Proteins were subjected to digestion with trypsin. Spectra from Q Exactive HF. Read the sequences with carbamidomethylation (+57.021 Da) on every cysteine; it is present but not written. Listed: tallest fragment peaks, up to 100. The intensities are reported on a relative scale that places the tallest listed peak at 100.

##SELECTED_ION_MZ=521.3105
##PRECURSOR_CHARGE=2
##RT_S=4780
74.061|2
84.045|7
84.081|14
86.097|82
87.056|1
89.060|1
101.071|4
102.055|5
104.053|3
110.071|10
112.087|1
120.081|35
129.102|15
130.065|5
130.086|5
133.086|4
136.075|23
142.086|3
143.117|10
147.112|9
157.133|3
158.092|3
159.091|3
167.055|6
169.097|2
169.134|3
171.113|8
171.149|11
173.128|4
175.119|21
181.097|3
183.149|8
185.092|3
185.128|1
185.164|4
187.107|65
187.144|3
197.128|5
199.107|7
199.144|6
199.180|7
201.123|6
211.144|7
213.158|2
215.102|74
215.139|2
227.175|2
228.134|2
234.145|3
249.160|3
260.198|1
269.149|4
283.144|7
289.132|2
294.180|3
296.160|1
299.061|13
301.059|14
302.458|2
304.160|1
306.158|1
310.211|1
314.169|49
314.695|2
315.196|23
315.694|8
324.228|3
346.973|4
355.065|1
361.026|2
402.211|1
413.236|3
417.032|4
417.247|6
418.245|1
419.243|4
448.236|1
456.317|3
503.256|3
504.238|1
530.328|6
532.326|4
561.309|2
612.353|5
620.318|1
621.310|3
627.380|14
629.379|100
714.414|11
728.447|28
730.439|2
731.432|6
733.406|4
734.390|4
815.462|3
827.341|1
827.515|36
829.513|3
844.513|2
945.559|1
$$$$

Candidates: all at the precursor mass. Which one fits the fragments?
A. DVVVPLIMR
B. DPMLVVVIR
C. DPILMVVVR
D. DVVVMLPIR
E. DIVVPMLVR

Option A, DVVVPLIMR.

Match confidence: 99%
Annotated peaks: 86.10: immonium L/I, 104.05: immonium M, 112.09: immonium R-NH3, 158.09: y1-NH3, 169.13: VP-CO internal, 171.15: VV-CO internal, 175.12: y1, 183.15: PL-CO internal, 187.11: a2, 197.13: VP internal, 199.14: VV internal, 199.18: LI-CO internal, 211.14: PL internal, 215.10: b2, 227.18: LI internal, 289.13: y2-NH3, 296.16: b3-H2O, 306.16: y2, 310.21: VPL internal, 314.17: b3, 315.20: y5²⁺, 324.23: PLI internal, 413.24: b4, 419.24: y3, 532.33: y4, 612.35: y5-NH3, 629.38: y5, 728.45: y6, 827.52: y7